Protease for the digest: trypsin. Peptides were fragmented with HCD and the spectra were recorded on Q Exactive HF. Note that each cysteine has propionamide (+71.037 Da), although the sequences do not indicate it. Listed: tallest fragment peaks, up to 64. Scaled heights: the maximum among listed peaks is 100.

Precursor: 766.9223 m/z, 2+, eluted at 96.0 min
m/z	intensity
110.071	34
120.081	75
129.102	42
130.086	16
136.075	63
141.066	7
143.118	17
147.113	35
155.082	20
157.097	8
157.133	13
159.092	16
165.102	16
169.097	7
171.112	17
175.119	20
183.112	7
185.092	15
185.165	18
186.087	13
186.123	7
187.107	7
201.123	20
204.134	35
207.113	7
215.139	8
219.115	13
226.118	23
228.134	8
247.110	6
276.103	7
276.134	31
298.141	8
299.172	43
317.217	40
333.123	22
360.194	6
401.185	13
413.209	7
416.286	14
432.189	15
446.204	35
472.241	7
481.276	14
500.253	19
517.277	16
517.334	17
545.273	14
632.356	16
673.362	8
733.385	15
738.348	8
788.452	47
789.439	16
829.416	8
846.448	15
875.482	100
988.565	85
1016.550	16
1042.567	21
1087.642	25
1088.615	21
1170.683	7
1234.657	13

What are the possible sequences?
LGQM[+15.9949]VLSGVDTVLGK
Probability correct: 0.99

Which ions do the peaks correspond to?
129.102 = y1-H2O, 130.086 = y1-NH3, 143.118 = a2, 147.113 = y1, 157.097 = int. GV, 171.112 = b2, 183.112 = int. LS-H2O, 186.087 = int. GQ, 186.123 = y2-H2O, 187.107 = y2-NH3, 201.123 = int. LS, 204.134 = y2, 219.115 = int. M[+15.9949]V-CO, 247.110 = int. M[+15.9949]V, 276.103 = int. QM[+15.9949], 299.172 = b3, 317.217 = y3, 333.123 = int. GQM[+15.9949], 360.194 = int. M[+15.9949]VL, 416.286 = y4, 432.189 = int. GQM[+15.9949]V, 446.204 = b4, 481.276 = b5-CH4SO, 517.277 = a5, 517.334 = y5, 545.273 = b5, 632.356 = y6, 673.362 = y13-NH3++, 788.452 = y8, 875.482 = y9, 988.565 = y10, 1087.642 = y11, 1234.657 = y12

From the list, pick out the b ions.
b2, b3, b4 and b5.

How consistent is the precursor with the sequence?
Error +1.3 ppm vs. calculated m/z 766.9213.

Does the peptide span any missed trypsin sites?
None.

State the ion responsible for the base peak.
You are looking at y9 at m/z 875.482, which corresponds to the last 9 residues (SGVDTVLGK), charge 1+.